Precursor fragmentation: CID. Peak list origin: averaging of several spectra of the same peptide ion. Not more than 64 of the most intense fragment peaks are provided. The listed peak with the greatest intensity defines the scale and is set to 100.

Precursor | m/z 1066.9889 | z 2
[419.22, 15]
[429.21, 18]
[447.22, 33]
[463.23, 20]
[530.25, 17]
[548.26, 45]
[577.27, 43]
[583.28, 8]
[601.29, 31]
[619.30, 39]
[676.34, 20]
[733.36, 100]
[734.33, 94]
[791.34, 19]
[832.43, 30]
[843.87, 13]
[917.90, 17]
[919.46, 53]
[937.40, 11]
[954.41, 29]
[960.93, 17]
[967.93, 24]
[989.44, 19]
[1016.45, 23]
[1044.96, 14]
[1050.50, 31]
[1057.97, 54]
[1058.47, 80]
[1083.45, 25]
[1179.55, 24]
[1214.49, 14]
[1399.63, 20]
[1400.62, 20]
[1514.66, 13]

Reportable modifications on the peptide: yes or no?
No, there is none to report.

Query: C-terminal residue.
Histidine, H.

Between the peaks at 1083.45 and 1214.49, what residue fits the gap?
Spacing 131.04 -> methionine (M), residue mass 131.04.

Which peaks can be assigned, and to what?
mz,ion
419.22,a4
429.21,b4-H2O
447.22,b4
463.23,y4
530.25,b5-H2O
548.26,b5
577.27,y5
601.29,b6-H2O
619.30,b6
676.34,y6
733.36,y7
734.33,b7
791.34,b8
832.43,y8
843.87,y16++
919.46,y9
954.41,b9
960.93,b18++
967.93,y18++
989.44,b19++
1016.45,y19++
1050.50,y10
1057.97,parent-H2O++
1058.47,parent-NH3++
1083.45,b10
1179.55,y11
1214.49,b11
1399.63,y13
1400.62,y13 13C
1514.66,y14

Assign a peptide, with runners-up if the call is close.
TPTFTADGYEMSVGVNHLGH
Match confidence: 99%

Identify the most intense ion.
What appears at m/z 733.36 is y7, namely the last 7 residues (GVNHLGH), charge 1+.

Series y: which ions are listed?
y4, y5, y6, y7, y8, y9, y10, y11, y13, y14, y16, y18 and y19.

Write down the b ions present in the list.
b4, b5, b6, b7, b8, b9, b10, b11, b18 and b19.

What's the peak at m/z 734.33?
The peak at m/z 734.33 is the ion b7, which here means the first 7 residues (TPTFTAD), charge 1+.